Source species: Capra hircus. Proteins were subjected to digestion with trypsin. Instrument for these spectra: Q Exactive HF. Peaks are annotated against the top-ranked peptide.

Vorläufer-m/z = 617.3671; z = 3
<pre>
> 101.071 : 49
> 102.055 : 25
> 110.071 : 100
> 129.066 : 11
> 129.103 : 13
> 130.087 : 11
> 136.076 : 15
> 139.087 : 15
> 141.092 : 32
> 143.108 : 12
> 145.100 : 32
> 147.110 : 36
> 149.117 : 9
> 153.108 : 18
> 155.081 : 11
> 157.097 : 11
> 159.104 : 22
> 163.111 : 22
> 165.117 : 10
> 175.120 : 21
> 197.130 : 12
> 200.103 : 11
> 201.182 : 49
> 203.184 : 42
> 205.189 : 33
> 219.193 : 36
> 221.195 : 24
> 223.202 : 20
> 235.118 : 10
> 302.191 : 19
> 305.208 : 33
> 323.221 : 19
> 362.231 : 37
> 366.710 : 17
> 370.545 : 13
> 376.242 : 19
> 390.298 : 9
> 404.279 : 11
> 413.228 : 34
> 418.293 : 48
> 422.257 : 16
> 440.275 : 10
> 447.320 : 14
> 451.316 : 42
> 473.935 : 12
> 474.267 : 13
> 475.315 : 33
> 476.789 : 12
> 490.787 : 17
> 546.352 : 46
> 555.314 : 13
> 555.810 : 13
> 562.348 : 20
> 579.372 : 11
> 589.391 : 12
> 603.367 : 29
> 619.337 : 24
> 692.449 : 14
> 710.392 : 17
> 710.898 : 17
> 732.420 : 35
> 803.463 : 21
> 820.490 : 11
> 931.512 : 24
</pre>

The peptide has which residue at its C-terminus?
K (lysine).

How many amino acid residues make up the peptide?
Peptide length = 11 residues.

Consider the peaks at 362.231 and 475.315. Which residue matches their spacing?
Here the gap is 113.084, a match for leucine or isoleucine (L/I) with its residue mass of 113.084.

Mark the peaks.
* 451.316 = y1 +K(itraq8)
* 579.372 = y2 +Q
* 692.449 = y3 +L
* 362.231 = b1 +(itraq8)-G
* 475.315 = b2 +I
* 603.367 = b3 +Q
* 732.420 = b4 +E
* 803.463 = b5 +A
* 931.512 = b6 +Q
* 562.348 = y2-NH3
* 447.320 = a2
* 101.071 = immonium Q
* 102.055 = immonium E
* 305.208 = whole tag

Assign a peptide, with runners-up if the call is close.
(itraq8)-GIQEAQVQLQK(itraq8) - very strong, 99%